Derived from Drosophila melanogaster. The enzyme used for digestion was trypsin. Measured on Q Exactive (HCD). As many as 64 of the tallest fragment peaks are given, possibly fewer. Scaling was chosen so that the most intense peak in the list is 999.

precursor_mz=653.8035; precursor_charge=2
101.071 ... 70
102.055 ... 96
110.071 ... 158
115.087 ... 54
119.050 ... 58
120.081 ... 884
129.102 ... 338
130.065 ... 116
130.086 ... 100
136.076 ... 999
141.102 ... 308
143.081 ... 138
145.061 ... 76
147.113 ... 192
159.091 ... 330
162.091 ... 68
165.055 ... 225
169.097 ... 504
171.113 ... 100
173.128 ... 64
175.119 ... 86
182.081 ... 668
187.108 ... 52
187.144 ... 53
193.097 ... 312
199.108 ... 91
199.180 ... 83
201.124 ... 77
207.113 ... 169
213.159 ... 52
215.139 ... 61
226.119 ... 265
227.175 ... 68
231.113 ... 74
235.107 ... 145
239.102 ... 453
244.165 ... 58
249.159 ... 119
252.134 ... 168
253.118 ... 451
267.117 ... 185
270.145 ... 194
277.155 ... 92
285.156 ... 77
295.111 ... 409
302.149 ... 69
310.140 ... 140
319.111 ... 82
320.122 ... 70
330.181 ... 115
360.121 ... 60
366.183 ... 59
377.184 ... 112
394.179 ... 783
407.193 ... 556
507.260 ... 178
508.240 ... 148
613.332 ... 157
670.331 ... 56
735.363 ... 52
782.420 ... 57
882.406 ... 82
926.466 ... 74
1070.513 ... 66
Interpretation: M[+15.9949]FVLYETPAGY - 0.99
Molecular formula: C62H87N11O18S
Precursor error: -2.0 ppm
Bond coverage: 9 of 10
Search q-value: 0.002
Observed mass: 1305.592 Da
Order not fixed by the main ion series: M1-F2
Assigned peaks:
101.071 ... 70 unknown
102.055 ... 96 immonium E
110.071 ... 158 unknown
115.087 ... 54 unknown
119.050 ... 58 unknown
120.081 ... 884 immonium F
129.102 ... 338 unknown
130.065 ... 116 unknown
130.086 ... 100 unknown
136.076 ... 999 immonium Y
141.102 ... 308 int PA-CO
143.081 ... 138 unknown
145.061 ... 76 unknown
147.113 ... 192 unknown
159.091 ... 330 unknown
162.091 ... 68 unknown
165.055 ... 225 unknown
169.097 ... 504 int PA
171.113 ... 100 int TP-CO
173.128 ... 64 unknown
175.119 ... 86 unknown
182.081 ... 668 y1
187.108 ... 52 unknown
187.144 ... 53 unknown
193.097 ... 312 unknown
199.108 ... 91 int TP
199.180 ... 83 unknown
201.124 ... 77 unknown
207.113 ... 169 unknown
213.159 ... 52 int VL
215.139 ... 61 unknown
226.119 ... 265 int PAG
227.175 ... 68 unknown
231.113 ... 74 b2-CH4SO
235.107 ... 145 unknown
239.102 ... 453 y2
244.165 ... 58 unknown
249.159 ... 119 int LY-CO
252.134 ... 168 int TPA-H2O
253.118 ... 451 unknown
267.117 ... 185 a2
270.145 ... 194 int TPA
277.155 ... 92 int LY
285.156 ... 77 unknown
295.111 ... 409 b2
302.149 ... 69 unknown
310.140 ... 140 y3
319.111 ... 82 unknown
320.122 ... 70 unknown
330.181 ... 115 b3-CH4SO
360.121 ... 60 unknown
366.183 ... 59 a3
377.184 ... 112 unknown
394.179 ... 783 b3
407.193 ... 556 y4
507.260 ... 178 b4
508.240 ... 148 y5
613.332 ... 157 unknown
670.331 ... 56 b5
735.363 ... 52 unknown
782.420 ... 57 unknown
882.406 ... 82 b7-H2O
926.466 ... 74 unknown
1070.513 ... 66 unknown